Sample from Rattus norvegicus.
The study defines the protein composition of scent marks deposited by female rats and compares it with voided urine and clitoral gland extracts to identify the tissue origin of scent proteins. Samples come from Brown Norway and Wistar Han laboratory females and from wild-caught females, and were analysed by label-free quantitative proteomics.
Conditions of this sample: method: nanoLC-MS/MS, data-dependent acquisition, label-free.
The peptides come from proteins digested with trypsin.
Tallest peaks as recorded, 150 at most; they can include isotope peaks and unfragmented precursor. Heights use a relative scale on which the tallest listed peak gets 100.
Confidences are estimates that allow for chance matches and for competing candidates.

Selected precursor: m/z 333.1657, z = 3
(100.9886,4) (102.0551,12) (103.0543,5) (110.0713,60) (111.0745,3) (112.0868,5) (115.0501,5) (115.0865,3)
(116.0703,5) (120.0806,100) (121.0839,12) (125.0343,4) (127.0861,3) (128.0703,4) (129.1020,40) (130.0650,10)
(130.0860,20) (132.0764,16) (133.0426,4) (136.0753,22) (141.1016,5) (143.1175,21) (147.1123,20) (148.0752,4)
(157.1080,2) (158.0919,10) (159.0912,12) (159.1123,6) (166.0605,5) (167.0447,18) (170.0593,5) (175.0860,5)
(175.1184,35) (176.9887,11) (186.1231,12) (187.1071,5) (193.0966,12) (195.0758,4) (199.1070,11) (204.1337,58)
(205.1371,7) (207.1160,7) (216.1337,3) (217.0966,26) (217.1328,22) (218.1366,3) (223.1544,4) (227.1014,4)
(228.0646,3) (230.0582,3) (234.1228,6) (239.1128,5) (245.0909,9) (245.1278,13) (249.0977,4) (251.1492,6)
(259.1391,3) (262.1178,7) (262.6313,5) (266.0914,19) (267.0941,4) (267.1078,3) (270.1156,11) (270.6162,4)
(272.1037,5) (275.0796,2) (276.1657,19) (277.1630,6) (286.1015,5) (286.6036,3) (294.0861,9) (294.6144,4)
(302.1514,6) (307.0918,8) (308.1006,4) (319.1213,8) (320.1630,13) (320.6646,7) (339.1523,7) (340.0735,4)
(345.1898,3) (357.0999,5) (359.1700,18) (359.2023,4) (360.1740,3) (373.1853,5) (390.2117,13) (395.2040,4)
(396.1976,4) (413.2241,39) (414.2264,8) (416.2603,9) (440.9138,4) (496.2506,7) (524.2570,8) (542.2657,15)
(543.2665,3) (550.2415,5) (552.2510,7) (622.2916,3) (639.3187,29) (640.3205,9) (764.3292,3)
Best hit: PFNPEHTR - 0.99
Formula: C44H64N14O13
Monoisotopic mass: 996.4777 Da
Error: -2.5 ppm
Share of listed intensity explained: 43%
Observed mass: 996.475 Da
Fragment assignments:
175.12	y1
276.17	y2
413.22	y3
207.12	y3^2
542.27	y4
639.32	y5
320.16	y5^2
245.13	b2
359.17	b3
157.11	y1-H2O
158.09	y1-NH3
259.14	y2-NH3
396.20	y3-NH3
524.26	y4-H2O
262.63	y4-H2O^2
622.29	y5-NH3
217.13	a2
102.06	E immonium
110.07	H immonium
112.09	R-NH3 immonium
120.08	F immonium
111.07	H immonium isotope
121.08	F immonium isotope
218.14	a2 isotope
320.66	y5^2 isotope
360.17	b3 isotope
414.23	y3 isotope
543.27	y4 isotope
640.32	y5 isotope